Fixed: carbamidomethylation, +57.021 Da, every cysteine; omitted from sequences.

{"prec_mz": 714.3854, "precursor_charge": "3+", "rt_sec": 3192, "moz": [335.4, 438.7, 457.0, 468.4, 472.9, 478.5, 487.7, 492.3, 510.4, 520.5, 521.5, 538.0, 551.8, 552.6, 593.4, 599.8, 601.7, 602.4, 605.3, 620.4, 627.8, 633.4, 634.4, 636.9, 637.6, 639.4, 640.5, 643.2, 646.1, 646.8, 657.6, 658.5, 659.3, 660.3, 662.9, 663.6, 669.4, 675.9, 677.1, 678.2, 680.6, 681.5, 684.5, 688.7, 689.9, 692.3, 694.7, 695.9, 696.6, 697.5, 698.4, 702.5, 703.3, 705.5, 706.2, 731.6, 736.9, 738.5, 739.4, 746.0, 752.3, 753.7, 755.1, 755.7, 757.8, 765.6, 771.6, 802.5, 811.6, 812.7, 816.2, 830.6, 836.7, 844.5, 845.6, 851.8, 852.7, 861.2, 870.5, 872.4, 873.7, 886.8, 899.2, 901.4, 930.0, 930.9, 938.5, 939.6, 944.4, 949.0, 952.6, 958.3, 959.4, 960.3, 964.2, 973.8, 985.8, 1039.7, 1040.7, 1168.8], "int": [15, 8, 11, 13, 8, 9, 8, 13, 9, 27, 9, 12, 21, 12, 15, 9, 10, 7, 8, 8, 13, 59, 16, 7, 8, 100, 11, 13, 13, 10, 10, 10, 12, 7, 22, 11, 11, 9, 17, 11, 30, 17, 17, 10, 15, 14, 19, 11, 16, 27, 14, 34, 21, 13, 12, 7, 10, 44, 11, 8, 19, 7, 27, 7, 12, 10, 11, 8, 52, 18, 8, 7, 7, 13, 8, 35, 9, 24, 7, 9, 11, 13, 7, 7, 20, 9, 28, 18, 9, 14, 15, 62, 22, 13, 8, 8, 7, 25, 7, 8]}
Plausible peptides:
  IIGHVLPDKETSLVEAYEK 0.99
Precursor mass error: -3.4 ppm
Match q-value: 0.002
From protein: Dihydropyrimidinase-related protein 5 (Dpysl5, Q9EQF6)
Organism: Mus musculus
Neutral mass: 2140.134 Da
Stretches of unproven order: G3-H4, P7-K9, A16-K19
Matched peaks: 639.4 y(5)+ | 958.3 y(17)++ | 633.4 b(6)+ | 811.6 y(14)++ | 738.5 y(6)+ | 851.8 y(7)+ or b(16)++ | 702.5 b(13)++ | 938.5 y(8)+ | 520.5 b(5)+ or y(9)++ | 755.1 y(13)++ | 1039.7 y(9)+ | 861.2 y(15)++ | 752.3 b(14)++ | 939.6 y(8)+ iso1 | 634.4 b(6)+ iso1 | 646.1 b(12)++ | 739.4 y(6)+ iso1 | 640.5 y(5)+ iso1 | 510.4 y(4)+ | 1168.8 y(10)+ | 973.8 b(9)+ | 487.7 b(9)++ | 746.0 y(13)-H2O++ | 602.4 b(11)++ | 636.9 b(12)-H2O++ | 1040.7 y(9)+ iso1

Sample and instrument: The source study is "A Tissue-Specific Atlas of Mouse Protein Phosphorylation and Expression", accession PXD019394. The origin of the sample is Mus musculus. Experimental condition: run type: fraction series; material: brain; extract: whole proteome, in-gel tryptic digest; fraction: 7. Digestion was done with trypsin. The spectra come from LTQ Orbitrap, and fragmentation was by CID. Fragments were measured at unit resolution, so match them within 0.5 m/z.